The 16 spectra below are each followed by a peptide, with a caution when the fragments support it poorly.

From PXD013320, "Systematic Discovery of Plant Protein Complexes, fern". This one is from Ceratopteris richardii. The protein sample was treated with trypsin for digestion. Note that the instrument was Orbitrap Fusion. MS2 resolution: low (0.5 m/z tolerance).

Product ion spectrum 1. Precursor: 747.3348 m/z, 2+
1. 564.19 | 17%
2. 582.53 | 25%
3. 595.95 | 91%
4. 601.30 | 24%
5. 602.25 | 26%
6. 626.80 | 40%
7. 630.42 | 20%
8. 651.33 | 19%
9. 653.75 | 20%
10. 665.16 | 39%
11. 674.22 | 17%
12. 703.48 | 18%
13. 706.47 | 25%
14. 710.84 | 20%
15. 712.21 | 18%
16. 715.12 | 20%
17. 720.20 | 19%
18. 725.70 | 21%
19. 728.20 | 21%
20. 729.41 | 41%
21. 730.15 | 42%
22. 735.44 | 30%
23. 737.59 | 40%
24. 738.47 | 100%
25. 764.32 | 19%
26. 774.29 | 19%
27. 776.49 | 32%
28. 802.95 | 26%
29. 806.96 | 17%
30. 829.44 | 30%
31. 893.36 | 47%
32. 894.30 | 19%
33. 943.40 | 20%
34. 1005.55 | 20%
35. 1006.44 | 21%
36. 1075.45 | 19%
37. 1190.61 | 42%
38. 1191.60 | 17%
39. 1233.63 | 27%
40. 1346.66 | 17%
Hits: {"MGDPSLEVTEEMR": "99%"}
Molecular formula: C60H100N16O24S2
Share of listed intensity explained: 48%
From protein: STI1 domain-containing protein (KP509_05G013500, A0A8T2UR01)
Protein positions: 112-124
Order not fixed by the main ion series: M1-D3, P4-S5, E10-R13
Ions assigned: 564.19 = y4+, 665.16 = y5+, 764.32 = y6+, 893.36 = y7+, 1006.44 = y8+, 1190.61 = y10+, 595.95 = y10++, 601.30 = b6+, 730.15 = b7+, 829.44 = b8+, 1075.45 = y9-H2O+, 712.21 = b7-H2O+, 738.47 = prec-H2O++, 894.30 = y7+ isotope, 1191.60 = y10+ isotope

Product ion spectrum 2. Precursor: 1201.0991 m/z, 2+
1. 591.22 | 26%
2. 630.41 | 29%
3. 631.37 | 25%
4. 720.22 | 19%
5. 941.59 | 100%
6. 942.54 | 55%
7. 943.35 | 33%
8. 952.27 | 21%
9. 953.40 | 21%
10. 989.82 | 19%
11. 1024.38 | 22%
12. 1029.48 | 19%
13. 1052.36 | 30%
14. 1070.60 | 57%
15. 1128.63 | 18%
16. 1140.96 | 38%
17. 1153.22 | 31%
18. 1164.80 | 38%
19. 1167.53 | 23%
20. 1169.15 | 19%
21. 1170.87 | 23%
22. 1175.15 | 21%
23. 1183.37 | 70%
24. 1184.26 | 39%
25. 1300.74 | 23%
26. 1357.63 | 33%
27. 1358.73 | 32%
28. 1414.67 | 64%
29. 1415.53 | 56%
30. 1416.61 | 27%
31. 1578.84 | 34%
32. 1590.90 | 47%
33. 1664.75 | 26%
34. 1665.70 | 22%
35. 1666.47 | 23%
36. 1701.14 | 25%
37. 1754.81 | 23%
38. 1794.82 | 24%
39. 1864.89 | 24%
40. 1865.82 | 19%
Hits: {"QPVVIAESYGGDDEPVDTIIQR": "90%"}
Molecular formula: C104H165N27O38
Share of listed intensity explained: 48%
From protein: Flavodoxin-like domain-containing protein (KP509_22G003200, A0A8T2S5E4)
Protein positions: 404-425
Order not fixed by the main ion series: Q1-V4, A6-E7, S8-Y9, P15-D17, T18-R22
Ions assigned: 630.41 = y5+, 941.59 = y8+, 1070.60 = y9+, 1300.74 = y11+, 1357.63 = y12+, 1414.67 = y13+, 1664.75 = y15+, 1864.89 = y17+, 989.82 = y18++, 1167.53 = y10-H2O+, 591.22 = b6-NH3+, 1754.81 = b17-NH3+, 942.54 = y8+ isotope, 1358.73 = y12+ isotope, 1415.53 = y13+ isotope, 1665.70 = y15+ isotope, 1865.82 = y17+ isotope

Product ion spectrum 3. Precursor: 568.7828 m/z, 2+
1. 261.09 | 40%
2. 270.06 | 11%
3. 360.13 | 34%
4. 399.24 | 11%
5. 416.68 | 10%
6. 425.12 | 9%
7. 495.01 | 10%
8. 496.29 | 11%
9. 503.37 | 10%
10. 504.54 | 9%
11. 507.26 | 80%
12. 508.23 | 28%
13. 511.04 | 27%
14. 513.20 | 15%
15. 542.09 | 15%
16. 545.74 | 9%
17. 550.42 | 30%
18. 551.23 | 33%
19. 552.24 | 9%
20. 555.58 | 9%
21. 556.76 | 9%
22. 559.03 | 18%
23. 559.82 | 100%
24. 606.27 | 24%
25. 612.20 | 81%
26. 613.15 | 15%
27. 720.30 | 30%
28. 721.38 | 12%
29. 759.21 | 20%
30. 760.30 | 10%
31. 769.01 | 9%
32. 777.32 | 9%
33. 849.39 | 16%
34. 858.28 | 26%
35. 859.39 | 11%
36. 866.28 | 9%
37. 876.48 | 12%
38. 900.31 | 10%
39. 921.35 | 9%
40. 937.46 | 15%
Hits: {"ESAENVFVGGK": "99%"}
Molecular formula: C49H77N13O18
Share of listed intensity explained: 65%
From protein: DUF3119 family protein (KP509_24G033100, A0A8T2RVD0)
Protein positions: 138-148
Order not fixed by the main ion series: E1-A3, G9-K11
Ions assigned: 261.09 = y3+, 360.13 = y4+, 507.26 = y5+, 606.27 = y6+, 720.30 = y7+, 849.39 = y8+, 425.12 = y8++, 777.32 = b7+, 876.48 = b8+, 270.06 = b3-H2O+, 513.20 = b5-H2O+, 612.20 = b6-H2O+, 759.21 = b7-H2O+, 858.28 = b8-H2O+, 559.82 = prec-H2O++, 508.23 = y5+ isotope, 721.38 = y7+ isotope, 859.39 = b8-H2O+ isotope

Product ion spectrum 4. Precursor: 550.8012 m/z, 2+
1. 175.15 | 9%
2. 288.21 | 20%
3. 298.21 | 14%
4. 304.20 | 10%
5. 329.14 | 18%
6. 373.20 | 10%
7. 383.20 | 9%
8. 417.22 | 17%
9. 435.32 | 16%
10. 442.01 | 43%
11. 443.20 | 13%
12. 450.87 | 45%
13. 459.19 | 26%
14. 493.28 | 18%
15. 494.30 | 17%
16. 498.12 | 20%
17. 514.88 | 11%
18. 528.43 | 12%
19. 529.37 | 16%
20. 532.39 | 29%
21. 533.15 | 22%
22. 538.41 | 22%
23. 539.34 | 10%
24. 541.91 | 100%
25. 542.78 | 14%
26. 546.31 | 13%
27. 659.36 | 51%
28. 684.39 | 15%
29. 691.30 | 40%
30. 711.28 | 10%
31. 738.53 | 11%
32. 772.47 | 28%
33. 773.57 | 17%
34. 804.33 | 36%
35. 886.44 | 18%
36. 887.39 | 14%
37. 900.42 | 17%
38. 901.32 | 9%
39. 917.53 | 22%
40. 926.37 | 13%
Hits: {"AEQLLEELR": "99%"}
Molecular formula: C47H81N13O17
Share of listed intensity explained: 43%
From protein: oligopeptidase A (KP509_12G069900, A0A8T2TK49)
Protein positions: 410-418
Order not fixed by the main ion series: A1-E2
Ions assigned: 175.15 = y1+, 288.21 = y2+, 417.22 = y3+, 546.31 = y4+, 659.36 = y5+, 772.47 = y6+, 900.42 = y7+, 450.87 = y7++, 329.14 = b3+, 684.39 = b6+, 926.37 = b8+, 541.91 = prec-H2O++, 773.57 = y6+ isotope, 901.32 = y7+ isotope

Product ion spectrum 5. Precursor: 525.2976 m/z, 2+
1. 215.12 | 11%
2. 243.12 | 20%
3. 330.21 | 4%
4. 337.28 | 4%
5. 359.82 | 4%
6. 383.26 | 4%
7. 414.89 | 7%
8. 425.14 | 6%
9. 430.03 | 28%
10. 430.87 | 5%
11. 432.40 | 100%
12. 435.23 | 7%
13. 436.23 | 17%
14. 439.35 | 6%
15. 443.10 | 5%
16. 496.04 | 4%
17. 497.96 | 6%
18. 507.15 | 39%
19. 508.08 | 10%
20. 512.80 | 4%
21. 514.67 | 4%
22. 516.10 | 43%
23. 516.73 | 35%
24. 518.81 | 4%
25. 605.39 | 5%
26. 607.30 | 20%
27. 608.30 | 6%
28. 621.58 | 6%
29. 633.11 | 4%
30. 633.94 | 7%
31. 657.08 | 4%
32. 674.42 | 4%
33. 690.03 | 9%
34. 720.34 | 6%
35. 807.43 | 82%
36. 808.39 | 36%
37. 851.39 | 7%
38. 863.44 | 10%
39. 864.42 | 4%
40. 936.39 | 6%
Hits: {"IESLPYSIK": "99%"}
Molecular formula: C49H80N10O15
Share of listed intensity explained: 41%
From protein: Aconitate hydratase (KP509_10G044400, A0A8T2TYH3)
Protein positions: 123-131
Order not fixed by the main ion series: P5-K9
Ions assigned: 607.30 = y5+, 720.34 = y6+, 807.43 = y7+, 936.39 = y8+, 243.12 = b2+, 443.10 = b4+, 425.14 = b4-H2O+, 215.12 = a2+, 516.10 = prec-H2O++, 608.30 = y5+ isotope, 808.39 = y7+ isotope

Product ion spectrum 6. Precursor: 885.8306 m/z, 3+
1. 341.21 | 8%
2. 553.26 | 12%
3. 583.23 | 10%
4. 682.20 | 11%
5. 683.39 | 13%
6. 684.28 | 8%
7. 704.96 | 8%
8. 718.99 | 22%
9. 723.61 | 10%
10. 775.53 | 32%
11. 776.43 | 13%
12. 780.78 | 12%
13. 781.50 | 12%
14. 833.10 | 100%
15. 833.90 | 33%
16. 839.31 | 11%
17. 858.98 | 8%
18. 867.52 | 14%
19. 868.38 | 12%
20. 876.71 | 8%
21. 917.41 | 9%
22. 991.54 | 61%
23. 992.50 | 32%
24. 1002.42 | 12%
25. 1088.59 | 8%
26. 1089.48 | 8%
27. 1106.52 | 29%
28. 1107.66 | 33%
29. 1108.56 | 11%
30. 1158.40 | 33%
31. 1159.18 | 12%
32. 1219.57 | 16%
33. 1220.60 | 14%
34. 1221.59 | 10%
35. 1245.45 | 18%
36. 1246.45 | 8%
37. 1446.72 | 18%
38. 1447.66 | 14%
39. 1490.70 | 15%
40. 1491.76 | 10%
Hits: {"AIEKPIYNHVTGLLDPPETILPPK": "90%"}
Molecular formula: C124H199N29O35
Share of listed intensity explained: 61%
From protein: Phosphoribulokinase (KP509_27G016700, A0A8T2RE54)
Protein positions: 156-179
Order not fixed by the main ion series: A1-E3, P5-I6, Y7-V10, T11-L13, P16-L21, P22-K24
Ions assigned: 341.21 = y3+, 991.54 = y9+, 1106.52 = y10+, 1219.57 = y11+, 1490.70 = y14+, 1002.42 = y18++, 1107.66 = y20++, 781.50 = y21+++, 583.23 = b10++, 718.99 = b13++, 775.53 = b14++, 833.10 = b15++, 1158.40 = b21++, 1088.59 = y10-H2O+, 992.50 = y9+ isotope, 1220.60 = y11+ isotope, 1491.76 = y14+ isotope

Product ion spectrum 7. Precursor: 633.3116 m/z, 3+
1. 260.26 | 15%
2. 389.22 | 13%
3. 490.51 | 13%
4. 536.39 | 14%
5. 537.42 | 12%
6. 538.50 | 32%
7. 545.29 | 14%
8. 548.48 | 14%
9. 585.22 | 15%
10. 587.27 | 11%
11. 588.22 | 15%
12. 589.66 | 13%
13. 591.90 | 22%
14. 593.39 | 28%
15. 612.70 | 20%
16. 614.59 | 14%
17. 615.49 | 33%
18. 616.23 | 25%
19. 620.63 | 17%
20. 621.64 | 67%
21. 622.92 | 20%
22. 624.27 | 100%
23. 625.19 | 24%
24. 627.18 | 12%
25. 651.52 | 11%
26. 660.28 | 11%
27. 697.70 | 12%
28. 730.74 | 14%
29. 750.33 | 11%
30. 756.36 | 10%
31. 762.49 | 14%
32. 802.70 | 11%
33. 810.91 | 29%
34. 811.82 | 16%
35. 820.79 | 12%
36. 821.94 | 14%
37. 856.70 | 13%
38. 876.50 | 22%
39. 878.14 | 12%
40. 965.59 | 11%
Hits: {"NATNVEEAFLTM[Oxidation]ATEIK": "70%", "none of these": "30%"}
Ions assigned: 260.26 = y2+, 389.22 = y3+, 545.29 = b10++, 876.50 = b16++, 536.39 = b10-H2O++, 810.91 = b15-H2O++

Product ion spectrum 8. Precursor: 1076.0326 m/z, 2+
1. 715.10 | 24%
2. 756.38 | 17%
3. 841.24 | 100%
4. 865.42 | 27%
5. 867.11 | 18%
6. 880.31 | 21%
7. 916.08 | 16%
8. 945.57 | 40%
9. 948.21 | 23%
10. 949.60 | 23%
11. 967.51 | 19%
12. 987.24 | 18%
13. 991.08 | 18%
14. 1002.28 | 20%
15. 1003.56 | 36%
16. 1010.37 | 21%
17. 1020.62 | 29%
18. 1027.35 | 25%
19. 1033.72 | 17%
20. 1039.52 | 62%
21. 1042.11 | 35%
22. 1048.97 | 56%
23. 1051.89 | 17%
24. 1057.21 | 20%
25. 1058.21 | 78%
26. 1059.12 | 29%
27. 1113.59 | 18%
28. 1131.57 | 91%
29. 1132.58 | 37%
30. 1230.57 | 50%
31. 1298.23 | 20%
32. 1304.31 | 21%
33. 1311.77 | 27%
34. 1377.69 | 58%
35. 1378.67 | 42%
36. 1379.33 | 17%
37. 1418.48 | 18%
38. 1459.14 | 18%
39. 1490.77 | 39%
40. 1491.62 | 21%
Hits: {"GPYNTQIFVGETEPADSVVK": "90%"}
Molecular formula: C96H147N23O33
Share of listed intensity explained: 37%
From protein: 30S ribosomal protein S21, chloroplastic (KP509_13G030700, A0A8T2TJX8)
Protein positions: 78-97
Order not fixed by the main ion series: G1-Q6, G10-E11, T12-K20
Ions assigned: 945.57 = y9+, 1131.57 = y11+, 1230.57 = y12+, 1377.69 = y13+, 1490.77 = y14+, 1020.62 = b9+, 1113.59 = y11-H2O+, 756.38 = b7-H2O+, 1003.56 = b9-NH3+, 1132.58 = y11+ isotope, 1378.67 = y13+ isotope, 1491.62 = y14+ isotope

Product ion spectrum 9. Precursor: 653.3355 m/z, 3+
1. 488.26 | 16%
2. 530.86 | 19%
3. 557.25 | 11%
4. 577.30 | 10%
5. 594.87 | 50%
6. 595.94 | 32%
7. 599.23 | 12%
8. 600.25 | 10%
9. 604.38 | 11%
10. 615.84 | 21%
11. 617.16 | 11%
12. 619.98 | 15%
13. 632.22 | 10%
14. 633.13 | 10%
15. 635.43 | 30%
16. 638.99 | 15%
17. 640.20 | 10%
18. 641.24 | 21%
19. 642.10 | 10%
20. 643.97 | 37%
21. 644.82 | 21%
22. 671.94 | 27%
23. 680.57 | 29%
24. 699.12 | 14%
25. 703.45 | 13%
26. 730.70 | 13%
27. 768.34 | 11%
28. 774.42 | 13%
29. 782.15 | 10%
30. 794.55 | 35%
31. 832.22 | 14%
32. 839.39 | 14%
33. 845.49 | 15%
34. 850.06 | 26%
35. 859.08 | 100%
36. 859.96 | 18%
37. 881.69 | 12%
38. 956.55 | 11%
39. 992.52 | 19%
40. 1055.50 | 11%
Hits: {"LKELDPEMYAIIEHEK": "90%"}
Molecular formula: C88H140N20O28S
Share of listed intensity explained: 30%
From protein: Serine hydroxymethyltransferase (KP509_03G092000, A0A8T2VDI4)
Protein positions: 65-80
Order not fixed by the main ion series: L4-D5, P6-M8, I11-K16
Ions assigned: 768.34 = y6+, 839.39 = y7+, 680.57 = y11++, 794.55 = y13++, 859.08 = y14++, 615.84 = y15+++, 599.23 = b5+, 956.55 = b8+

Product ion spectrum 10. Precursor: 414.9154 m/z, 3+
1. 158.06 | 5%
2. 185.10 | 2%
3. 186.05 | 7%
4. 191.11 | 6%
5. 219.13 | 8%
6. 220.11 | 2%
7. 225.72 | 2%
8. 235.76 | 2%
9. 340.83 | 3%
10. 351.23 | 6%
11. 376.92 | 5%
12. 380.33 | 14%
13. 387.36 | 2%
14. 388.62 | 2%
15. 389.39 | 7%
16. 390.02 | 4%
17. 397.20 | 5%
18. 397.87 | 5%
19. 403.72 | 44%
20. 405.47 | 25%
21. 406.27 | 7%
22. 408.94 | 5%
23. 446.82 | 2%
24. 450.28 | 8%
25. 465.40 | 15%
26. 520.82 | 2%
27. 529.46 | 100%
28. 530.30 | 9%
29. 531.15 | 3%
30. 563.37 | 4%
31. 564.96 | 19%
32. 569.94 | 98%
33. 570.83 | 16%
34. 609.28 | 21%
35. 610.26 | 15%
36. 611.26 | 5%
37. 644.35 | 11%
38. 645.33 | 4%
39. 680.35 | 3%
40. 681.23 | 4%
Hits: {"NAQRPLLVFGK": "99%"}
Molecular formula: C57H95N17O14
Share of listed intensity explained: 35%
From protein: 2-hydroxyacyl-CoA lyase (KP509_25G075700, A0A8T2RUJ0)
Protein positions: 212-222
Order not fixed by the main ion series: P5-L6, F9-K11
Ions assigned: 351.23 = y3+, 450.28 = y4+, 563.37 = y5+, 387.36 = y7++, 465.40 = y8++, 529.46 = y9++, 564.96 = y10++, 186.05 = b2+, 680.35 = b6+, 340.83 = b6++, 397.20 = b7++, 446.82 = b8++, 158.06 = a2+

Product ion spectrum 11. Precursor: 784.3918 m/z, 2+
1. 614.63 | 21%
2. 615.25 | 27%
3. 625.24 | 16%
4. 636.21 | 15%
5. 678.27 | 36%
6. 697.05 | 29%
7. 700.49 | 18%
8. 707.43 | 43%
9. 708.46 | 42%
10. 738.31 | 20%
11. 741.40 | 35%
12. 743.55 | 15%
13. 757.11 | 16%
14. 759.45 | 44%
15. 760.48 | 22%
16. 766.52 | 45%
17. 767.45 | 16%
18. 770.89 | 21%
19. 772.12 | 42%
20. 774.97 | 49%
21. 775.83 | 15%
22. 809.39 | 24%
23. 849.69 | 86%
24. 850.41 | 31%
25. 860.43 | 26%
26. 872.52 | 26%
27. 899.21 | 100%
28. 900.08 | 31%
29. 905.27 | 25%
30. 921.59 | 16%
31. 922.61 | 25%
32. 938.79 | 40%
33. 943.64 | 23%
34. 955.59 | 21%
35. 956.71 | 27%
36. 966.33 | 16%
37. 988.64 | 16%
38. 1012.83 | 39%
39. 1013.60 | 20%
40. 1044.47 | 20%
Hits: {"[Gln->pyro-Glu]-QLDPSTALGSWQGPK": "90%"}
Molecular formula: C70H106N18O23
Share of listed intensity explained: 17%
Order not fixed by the main ion series: Q1-S5, G9-S10, W11-K15
Ions assigned: 615.25 = y5+, 759.45 = y7+, 872.52 = y8+, 943.64 = y9+, 1044.47 = y10+, 625.24 = b6+, 809.39 = b8+, 760.48 = y7+ isotope

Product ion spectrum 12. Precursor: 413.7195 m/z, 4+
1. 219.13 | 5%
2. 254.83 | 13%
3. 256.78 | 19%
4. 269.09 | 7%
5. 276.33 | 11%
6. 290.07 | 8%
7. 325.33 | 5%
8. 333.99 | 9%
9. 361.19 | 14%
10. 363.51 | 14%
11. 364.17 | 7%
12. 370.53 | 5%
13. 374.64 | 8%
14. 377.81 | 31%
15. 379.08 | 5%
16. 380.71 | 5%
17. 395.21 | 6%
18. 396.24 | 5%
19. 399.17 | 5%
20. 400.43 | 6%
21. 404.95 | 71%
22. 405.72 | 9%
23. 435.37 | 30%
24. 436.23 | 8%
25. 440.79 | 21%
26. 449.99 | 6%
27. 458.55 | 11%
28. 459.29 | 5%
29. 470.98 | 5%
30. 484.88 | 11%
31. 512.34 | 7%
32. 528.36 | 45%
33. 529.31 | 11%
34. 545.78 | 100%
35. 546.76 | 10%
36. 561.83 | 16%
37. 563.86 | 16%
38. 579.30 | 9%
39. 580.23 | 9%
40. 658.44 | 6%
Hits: {"QIHFASVDLELHSR": "99%"}
Molecular formula: C73H114N22O22
Share of listed intensity explained: 40%
From protein: oligopeptidase A (KP509_12G069900, A0A8T2TK49)
Protein positions: 674-687
Order not fixed by the main ion series: Q1-H3, L9-E10, H12-R14
Ions assigned: 399.17 = y3+, 512.34 = y4+, 256.78 = y4++, 377.81 = y6++, 435.37 = y7++, 484.88 = y8++, 528.36 = y9++, 563.86 = y10++, 379.08 = b3+, 449.99 = b8++, 361.19 = b3-H2O+, 579.30 = b5-H2O+, 440.79 = b8-H2O++, 561.83 = b10-H2O++

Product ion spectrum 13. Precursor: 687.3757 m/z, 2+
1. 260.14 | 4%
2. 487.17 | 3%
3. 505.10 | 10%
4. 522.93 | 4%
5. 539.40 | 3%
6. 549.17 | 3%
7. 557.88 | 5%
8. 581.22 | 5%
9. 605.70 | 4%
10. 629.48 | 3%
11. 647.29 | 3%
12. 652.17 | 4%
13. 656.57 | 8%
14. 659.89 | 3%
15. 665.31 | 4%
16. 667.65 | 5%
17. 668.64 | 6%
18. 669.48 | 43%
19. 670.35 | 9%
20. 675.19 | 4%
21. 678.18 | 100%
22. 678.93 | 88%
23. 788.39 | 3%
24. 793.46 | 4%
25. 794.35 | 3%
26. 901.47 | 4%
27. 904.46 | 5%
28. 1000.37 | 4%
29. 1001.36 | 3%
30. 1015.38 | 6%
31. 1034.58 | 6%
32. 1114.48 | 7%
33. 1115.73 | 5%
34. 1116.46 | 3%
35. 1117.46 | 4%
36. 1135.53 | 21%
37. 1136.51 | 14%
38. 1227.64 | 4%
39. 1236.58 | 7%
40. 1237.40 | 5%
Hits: {"HTTIQFTGEVLK": "99%"}
Molecular formula: C62H100N16O19
Share of listed intensity explained: 45%
Order not fixed by the main ion series: I4-Q5, F6-E9
Ions assigned: 260.14 = y2+, 793.46 = y7+, 1034.58 = y9+, 1135.53 = y10+, 1236.58 = y11+, 581.22 = b5+, 1015.38 = b9+, 1114.48 = b10+, 1227.64 = b11+, 904.46 = y8-NH3+, 1117.46 = y10-H2O+, 678.18 = prec-H2O++, 1136.51 = y10+ isotope, 1237.40 = y11+ isotope

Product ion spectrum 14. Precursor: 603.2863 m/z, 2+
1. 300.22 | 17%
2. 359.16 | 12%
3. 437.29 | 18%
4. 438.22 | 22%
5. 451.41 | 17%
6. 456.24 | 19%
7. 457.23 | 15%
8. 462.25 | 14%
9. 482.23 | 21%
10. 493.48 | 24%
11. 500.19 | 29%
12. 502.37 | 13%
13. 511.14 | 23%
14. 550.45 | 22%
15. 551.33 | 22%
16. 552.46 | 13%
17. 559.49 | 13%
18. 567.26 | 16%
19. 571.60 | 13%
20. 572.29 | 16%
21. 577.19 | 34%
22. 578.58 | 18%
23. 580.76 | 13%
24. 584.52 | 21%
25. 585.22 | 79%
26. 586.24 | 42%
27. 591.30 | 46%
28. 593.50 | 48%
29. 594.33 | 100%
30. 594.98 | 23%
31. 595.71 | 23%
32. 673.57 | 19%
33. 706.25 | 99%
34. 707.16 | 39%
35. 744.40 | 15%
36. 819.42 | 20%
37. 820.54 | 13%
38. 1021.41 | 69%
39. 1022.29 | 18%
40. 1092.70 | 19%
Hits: {"IADSIEDTGER": "99%"}
Molecular formula: C48H80N14O22
Share of listed intensity explained: 48%
From protein: Damage-control phosphatase ARMT1-like metal-binding domain-containing protein (KP509_35G063300, A0A8T2QG59)
Protein positions: 141-151
Order not fixed by the main ion series: I1-A2, T8-R11
Ions assigned: 462.25 = y4+, 577.19 = y5+, 706.25 = y6+, 819.42 = y7+, 1021.41 = y9+, 511.14 = y9++, 300.22 = b3+, 500.19 = b5+, 744.40 = b7+, 502.37 = y9-H2O++, 482.23 = b5-H2O+, 359.16 = a4+, 594.33 = prec-H2O++, 707.16 = y6+ isotope, 820.54 = y7+ isotope, 1022.29 = y9+ isotope

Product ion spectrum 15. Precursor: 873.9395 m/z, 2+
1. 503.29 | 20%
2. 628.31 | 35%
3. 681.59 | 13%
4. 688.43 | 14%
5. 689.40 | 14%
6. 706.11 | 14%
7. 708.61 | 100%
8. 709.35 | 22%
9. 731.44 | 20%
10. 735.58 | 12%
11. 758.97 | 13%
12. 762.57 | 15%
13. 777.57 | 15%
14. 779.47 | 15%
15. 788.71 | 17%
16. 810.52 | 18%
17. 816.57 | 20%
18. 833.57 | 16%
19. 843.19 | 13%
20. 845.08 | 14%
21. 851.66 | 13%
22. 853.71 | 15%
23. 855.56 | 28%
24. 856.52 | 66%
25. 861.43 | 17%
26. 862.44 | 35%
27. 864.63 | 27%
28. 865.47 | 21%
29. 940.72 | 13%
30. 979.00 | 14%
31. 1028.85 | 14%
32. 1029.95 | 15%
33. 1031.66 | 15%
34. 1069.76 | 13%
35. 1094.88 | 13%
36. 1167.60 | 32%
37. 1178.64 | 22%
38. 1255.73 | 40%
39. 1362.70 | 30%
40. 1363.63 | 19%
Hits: {"GINFHFEESPLSIEK": "90%"}
Molecular formula: C80H119N19O25
Share of listed intensity explained: 6%
From protein: Glutathione reductase (KP509_03G088400, A0A8T2V5W3)
Protein positions: 307-321
Order not fixed by the main ion series: G1-H5, E7-K15
Ions assigned: 1031.66 = y9+, 1178.64 = y10+, 688.43 = a6+

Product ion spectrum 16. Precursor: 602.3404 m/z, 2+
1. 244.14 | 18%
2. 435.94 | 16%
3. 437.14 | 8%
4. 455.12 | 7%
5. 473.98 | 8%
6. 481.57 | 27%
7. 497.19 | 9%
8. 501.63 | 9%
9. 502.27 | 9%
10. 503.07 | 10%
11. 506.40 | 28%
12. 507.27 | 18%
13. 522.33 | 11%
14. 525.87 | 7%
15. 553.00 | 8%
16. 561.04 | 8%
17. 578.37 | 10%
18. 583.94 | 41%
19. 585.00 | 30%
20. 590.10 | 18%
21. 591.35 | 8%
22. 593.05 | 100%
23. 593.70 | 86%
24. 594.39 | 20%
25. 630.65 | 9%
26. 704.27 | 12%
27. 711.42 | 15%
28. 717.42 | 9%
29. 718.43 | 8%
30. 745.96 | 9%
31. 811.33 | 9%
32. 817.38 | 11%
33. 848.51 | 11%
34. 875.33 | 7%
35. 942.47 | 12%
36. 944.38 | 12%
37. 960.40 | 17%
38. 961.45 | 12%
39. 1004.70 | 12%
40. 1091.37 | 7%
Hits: {"EIIHDVGPVPK": "99%"}
Molecular formula: C55H90N14O16
Share of listed intensity explained: 31%
From protein: Aldehyde dehydrogenase domain-containing protein (KP509_16G073500, A0A8T2T3J9)
Protein positions: 527-537
Order not fixed by the main ion series: E1-I2, D5-V6, G7-V9, P10-K11
Ions assigned: 244.14 = y2+, 497.19 = y5+, 711.42 = y7+, 848.51 = y8+, 481.57 = y9++, 960.40 = b9+, 942.47 = b9-H2O+, 593.05 = prec-H2O++